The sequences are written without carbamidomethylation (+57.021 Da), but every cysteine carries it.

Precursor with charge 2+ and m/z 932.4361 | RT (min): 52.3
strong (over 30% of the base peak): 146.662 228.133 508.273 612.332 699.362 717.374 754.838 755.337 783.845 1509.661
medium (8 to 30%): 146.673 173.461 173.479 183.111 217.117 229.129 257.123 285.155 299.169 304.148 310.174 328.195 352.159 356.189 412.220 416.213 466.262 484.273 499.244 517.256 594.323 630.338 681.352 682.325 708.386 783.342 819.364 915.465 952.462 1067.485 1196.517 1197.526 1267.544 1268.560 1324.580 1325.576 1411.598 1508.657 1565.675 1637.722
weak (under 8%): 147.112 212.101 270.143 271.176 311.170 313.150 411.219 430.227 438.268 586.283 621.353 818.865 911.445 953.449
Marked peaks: {"y1": 147.112, "y2": 310.174, "y3": 411.219, "y4": 508.273, "y5": 621.353, "y6": 708.386, "y8": 952.462, "y9": 1067.485, "y10": 1196.517, "y11": 1267.544, "y12": 1324.580, "y13": 1411.598, "y14": 1508.657, "y14++": 754.838, "y15": 1565.675, "y15++": 783.342, "y16++": 818.865, "b3": 228.133, "b4": 299.169, "b5": 356.189, "a4": 271.176, "a5": 328.195, "int AGPS": 313.150, "y14++ isotope": 755.337, "y10 isotope": 1197.526, "y12 isotope": 1325.576, "y14 isotope": 1509.661}
Best candidate: GAVAGPSGAEDEDSLPTYK
Certainty: 99%
Modifications: none; Chemical formula: C79H122N20O32; Calculated mass: 1862.8534 Da; Error: +2.3 ppm; Matched intensity: 51%; Cleavages seen: 15 of 18; From protein: Vigilin (ROHU_033990, A0A498LCI4); Species: Labeo rohita; Measured neutral mass: 1862.858 Da; Residues the ladder does not order: G1-V3, E12-D13

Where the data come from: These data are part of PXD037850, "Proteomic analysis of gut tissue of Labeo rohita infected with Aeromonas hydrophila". The analysed material came from Labeo rohita. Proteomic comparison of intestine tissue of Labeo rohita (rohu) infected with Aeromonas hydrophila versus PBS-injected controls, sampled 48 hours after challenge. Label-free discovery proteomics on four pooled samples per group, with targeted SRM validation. The sample: material: intestine tissue; treatment: vehicle (PBS injection); time: 48 hours post infection. The peptides result from digestion with trypsin. MS instrument: Orbitrap Fusion | fragmentation: HCD.